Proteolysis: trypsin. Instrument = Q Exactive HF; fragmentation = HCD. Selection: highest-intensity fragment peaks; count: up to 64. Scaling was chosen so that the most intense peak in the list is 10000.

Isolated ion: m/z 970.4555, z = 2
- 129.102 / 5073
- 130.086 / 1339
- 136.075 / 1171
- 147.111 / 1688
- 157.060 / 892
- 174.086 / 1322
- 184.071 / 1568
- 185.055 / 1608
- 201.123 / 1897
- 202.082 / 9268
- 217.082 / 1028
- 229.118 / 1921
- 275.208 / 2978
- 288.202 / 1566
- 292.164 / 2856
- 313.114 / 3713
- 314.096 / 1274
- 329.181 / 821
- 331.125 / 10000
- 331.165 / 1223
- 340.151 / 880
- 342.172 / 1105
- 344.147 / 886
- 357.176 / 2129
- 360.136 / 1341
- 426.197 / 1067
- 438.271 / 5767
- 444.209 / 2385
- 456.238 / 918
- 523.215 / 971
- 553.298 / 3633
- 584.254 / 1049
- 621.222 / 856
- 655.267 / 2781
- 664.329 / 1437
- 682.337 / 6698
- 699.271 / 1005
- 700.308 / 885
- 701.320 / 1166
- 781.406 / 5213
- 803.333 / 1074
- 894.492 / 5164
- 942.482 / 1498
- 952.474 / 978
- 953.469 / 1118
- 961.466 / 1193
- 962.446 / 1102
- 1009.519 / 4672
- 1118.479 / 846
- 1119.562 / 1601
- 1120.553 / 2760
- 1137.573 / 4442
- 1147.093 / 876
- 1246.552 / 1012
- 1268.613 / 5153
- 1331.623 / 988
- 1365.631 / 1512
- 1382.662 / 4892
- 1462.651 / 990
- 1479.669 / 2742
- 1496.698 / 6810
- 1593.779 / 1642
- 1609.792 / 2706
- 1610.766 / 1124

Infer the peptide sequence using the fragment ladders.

The neutral mass calculated from the precursor m/z 970.4555 and charge 2+ is 1938.896 Da.

y ladder, read from the C-terminal end, beginning with water plus a proton (19.018):
y1 147.111: +128.093 = K
y2 275.208: +128.097 = K
y3 438.271: +163.063 = Y
y4 553.298: +115.027 = D
y5 682.337: +129.039 = E
y6 781.406: +99.069 = V
y7 894.492: +113.086 = L/I
y8 1009.519: +115.027 = D
y9 1137.573: +128.054 = Q
y10 1268.613: +131.040 = M
y11 1382.662: +114.049 = N
y12 1496.698: +114.036 = N
y13 1609.792: +113.094 = L/I
Interval from the last y ion to the full peptide (MH+): 330.11 = a gap that this step does not resolve

With a proton (1.007) as the starting point, the b ladder from the N-terminus reads:
b2 202.082: +201.075 = tentatively N + S, order unknown
b3 331.125: +129.043 = E
b4 444.209: +113.084 = L/I
b? 803.333: +359.124 = a gap that this step does not resolve

The steps fix <gap 201.075>ELNNMQDLVEDYKK, where a mass stands for residues that they leave open. L is written for L/I.

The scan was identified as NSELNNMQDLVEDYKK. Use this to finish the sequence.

- NS: calculated 201.075, observed 201.075
Its calculated mass is 1938.899 Da, and the precursor gives 1938.896.

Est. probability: 0.99
Explained peaks: y1 147.11 | y2 275.21 | y3 438.27 | y4 553.30 | y5 682.34 | y6 781.41 | y7 894.49 | y8 1009.52 | y9 1137.57 | y10 1268.61 | y11 1382.66 | y12 1496.70 | y13 1609.79 | b2 202.08 | b3 331.13 | b4 444.21 | b7 803.33 | y1-H2O 129.10 | y1-NH3 130.09 | y5-H2O 664.33 | y9-H2O 1119.56 | y9-NH3 1120.55 | y11-NH3 1365.63 | y12-NH3 1479.67 | b2-H2O 184.07 | b2-NH3 185.06 | b3-H2O 313.11 | b3-NH3 314.10 | b4-H2O 426.20 | b6-NH3 655.27 | a2 174.09 | internal DL-CO 201.12 | internal SE 217.08 | internal DL 229.12 | internal YK 292.16 | internal VED 344.15 | internal ELN 357.18 | internal NNM 360.14 | Y immonium 136.08